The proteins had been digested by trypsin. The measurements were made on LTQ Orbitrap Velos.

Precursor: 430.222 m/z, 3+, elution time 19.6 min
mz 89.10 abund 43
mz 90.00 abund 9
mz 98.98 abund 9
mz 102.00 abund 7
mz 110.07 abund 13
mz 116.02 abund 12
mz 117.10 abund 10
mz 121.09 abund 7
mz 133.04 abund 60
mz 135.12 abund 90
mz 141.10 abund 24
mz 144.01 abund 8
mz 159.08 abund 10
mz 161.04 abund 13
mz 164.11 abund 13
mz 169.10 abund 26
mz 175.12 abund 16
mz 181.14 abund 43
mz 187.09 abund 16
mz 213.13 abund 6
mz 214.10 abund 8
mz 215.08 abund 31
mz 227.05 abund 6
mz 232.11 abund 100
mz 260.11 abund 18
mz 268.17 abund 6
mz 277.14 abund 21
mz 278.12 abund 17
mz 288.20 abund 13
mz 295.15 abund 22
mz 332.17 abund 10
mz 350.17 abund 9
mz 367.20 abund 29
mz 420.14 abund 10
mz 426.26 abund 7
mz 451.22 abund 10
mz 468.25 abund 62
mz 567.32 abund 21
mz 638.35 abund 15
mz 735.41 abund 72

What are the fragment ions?
181.14 y1; 367.20 y3; 468.25 y4; 567.32 y5; 638.35 y6; 735.41 y7; 260.11 b2; 420.14 b3; 164.11 y1-NH3; 350.17 y3-NH3; 451.22 y4-NH3; 426.26 y8-H2O²⁺; 133.04 a1; 232.11 a2; 141.10 int PA-CO; 159.08 int TG; 169.10 int PA; 268.17 int PAV; 295.15 int C(+57.02)K(+6.02)

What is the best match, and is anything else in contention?
#1 C(+57.02)VC(+57.02)K(+6.02)PAVTGER(+6.02) (prob. 0.99)

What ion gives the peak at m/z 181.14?
That's y1 at m/z 181.14, in other words the last residue (R), charge 1+.